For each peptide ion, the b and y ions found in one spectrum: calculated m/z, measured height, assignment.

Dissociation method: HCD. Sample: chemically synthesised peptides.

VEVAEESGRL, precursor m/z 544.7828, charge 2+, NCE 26
229.12 100 b(2)+
328.19 24 b(3)+
345.22 5 y(3)+
345.67 1 y(6)++
381.19 2 y(7)++
399.22 7 b(4)+
430.73 13 y(8)++
432.26 15 y(4)+
479.24 3 b(9)++
495.25 2 y(9)++
528.27 3 b(5)+
561.30 22 y(5)+
690.34 32 y(6)+
761.38 56 y(7)+
860.45 55 y(8)+
989.49 7 y(9)+

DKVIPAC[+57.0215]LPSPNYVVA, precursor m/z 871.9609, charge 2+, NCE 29
189.12 29 y(2)+
244.13 13 b(2)+
288.19 3 y(3)+
343.20 21 b(3)+
456.28 100 b(4)+
624.37 5 b(6)+
646.84 11 b(12)++
662.35 11 y(6)+
728.37 74 b(13)++
777.90 21 b(14)++
784.40 16 b(7)+
827.44 5 b(15)++
846.44 16 y(8)+
897.49 29 b(8)+
959.52 5 y(9)+
1081.57 21 b(10)+
1287.64 13 y(12)+
1292.67 16 b(12)+
1455.73 8 b(13)+

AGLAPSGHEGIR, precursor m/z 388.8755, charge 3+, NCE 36
129.07 11 b(2)+
175.12 27 y(1)+
242.15 22 b(3)+
288.20 2 y(2)+
306.17 28 y(5)++
334.68 16 y(6)++
345.22 40 y(3)+
378.19 26 y(7)++
426.72 35 y(8)++
462.24 5 y(9)++
474.27 38 y(4)+
611.33 16 y(5)+
668.35 42 y(6)+
755.38 100 y(7)+
852.43 30 y(8)+
923.47 2 y(9)+

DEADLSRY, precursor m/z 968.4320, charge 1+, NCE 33
245.08 24 b(2)+
316.11 14 b(3)+
338.18 6 y(2)+
425.21 7 y(3)+
431.14 42 b(4)+
538.30 100 y(4)+
544.22 8 b(5)+
631.26 3 b(6)+
653.33 6 y(5)+
724.36 35 y(6)+
787.36 16 b(7)+
853.41 75 y(7)+

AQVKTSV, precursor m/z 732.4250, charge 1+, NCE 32
200.10 100 b(2)+
299.17 46 b(3)+
306.17 4 y(3)+
427.27 11 b(4)+
434.26 49 y(4)+
528.31 35 b(5)+
533.33 22 y(5)+
615.35 10 b(6)+